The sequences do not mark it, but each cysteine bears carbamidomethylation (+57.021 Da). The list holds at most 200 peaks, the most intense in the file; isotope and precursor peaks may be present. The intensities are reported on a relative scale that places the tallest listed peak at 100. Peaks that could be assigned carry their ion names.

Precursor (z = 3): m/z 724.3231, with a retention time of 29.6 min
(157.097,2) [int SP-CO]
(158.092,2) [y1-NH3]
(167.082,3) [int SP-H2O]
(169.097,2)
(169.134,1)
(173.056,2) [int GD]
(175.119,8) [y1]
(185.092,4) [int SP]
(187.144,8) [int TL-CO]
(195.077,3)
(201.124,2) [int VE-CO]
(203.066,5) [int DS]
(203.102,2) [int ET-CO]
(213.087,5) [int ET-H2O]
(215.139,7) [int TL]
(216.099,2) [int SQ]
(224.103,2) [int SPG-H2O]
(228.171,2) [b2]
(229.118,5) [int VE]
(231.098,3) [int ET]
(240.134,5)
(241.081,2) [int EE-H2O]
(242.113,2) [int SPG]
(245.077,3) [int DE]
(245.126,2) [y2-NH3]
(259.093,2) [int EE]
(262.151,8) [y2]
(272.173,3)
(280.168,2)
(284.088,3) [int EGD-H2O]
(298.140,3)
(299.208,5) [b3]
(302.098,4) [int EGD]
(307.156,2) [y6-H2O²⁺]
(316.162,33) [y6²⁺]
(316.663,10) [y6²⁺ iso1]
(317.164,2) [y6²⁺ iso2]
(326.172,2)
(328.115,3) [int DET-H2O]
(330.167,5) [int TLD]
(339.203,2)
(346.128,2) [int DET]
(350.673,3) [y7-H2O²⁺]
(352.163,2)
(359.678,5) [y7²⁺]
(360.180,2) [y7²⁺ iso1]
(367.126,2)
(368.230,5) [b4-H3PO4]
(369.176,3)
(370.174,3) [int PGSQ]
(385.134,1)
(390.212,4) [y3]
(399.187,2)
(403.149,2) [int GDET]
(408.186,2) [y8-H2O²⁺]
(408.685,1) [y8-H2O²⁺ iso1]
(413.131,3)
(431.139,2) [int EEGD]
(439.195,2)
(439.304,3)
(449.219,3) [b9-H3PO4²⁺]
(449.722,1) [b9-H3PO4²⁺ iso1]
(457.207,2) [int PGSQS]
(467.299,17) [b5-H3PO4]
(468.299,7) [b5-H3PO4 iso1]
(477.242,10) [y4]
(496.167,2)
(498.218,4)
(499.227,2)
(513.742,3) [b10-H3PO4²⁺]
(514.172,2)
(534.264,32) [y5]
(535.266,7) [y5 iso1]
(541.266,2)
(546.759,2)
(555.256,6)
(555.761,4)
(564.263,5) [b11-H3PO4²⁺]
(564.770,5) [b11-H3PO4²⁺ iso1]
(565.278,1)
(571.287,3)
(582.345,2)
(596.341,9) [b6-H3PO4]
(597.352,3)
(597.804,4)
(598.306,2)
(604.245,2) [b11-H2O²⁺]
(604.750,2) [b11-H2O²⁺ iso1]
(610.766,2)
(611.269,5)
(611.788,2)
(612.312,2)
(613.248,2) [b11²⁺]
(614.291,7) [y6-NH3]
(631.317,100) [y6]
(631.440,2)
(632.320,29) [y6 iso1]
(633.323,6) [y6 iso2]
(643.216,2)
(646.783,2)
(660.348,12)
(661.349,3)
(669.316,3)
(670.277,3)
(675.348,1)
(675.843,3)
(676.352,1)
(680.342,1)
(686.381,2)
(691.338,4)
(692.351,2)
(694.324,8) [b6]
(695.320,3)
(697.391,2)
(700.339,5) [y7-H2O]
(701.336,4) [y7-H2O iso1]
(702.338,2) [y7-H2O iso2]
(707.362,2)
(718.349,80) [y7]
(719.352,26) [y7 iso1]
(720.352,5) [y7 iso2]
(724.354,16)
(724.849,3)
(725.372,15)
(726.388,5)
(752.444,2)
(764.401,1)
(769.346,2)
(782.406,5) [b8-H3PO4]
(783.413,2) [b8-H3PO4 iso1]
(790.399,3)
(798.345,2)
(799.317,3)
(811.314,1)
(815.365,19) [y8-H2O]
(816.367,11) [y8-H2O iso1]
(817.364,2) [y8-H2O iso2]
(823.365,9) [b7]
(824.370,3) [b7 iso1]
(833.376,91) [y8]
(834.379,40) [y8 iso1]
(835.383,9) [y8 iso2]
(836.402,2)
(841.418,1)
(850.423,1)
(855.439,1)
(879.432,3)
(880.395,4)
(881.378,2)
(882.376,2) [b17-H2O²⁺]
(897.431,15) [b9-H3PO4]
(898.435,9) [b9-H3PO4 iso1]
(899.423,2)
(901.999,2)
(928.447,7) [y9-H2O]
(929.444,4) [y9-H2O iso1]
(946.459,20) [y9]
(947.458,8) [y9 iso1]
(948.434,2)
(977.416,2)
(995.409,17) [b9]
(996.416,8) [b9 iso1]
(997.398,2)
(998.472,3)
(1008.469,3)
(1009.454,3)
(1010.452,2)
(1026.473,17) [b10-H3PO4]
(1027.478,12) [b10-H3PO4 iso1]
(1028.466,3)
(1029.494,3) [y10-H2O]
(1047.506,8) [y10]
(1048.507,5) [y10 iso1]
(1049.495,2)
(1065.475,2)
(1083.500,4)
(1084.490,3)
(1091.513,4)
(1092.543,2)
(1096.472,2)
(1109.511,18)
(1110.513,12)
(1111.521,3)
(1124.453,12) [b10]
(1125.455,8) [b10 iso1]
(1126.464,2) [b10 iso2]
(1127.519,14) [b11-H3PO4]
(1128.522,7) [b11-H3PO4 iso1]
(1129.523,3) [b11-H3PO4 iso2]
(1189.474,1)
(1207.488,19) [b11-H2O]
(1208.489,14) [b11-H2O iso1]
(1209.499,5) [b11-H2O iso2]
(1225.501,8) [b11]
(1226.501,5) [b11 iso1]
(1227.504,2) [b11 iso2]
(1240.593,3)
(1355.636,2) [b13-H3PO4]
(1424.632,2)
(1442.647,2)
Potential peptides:
* KVAS[+79.9663]VEEGDETLDSPGSQSR, probability 0.99
Mods: phosphorylation on S4
Chemical formula: C84H140N25O40P
Matched intensity: 77%
Bond coverage: 15 of 19
Taxon: Mus musculus
Stretches of unproven order: K1-V2, S4-E6, G8-D9

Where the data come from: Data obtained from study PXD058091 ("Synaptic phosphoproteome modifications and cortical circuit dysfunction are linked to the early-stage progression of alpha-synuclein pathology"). In terms of species, the sample is from Mus musculus. Conditions of this sample: strain: C57; material: sensorimotor cortex homogenate; treatment: monomeric alpha-synuclein (control); time: 3 months post-injection; extract: phosphopeptide enrichment (PolyMAC). Protease for the digest: trypsin. Instrument: Orbitrap Fusion Lumos, HCD.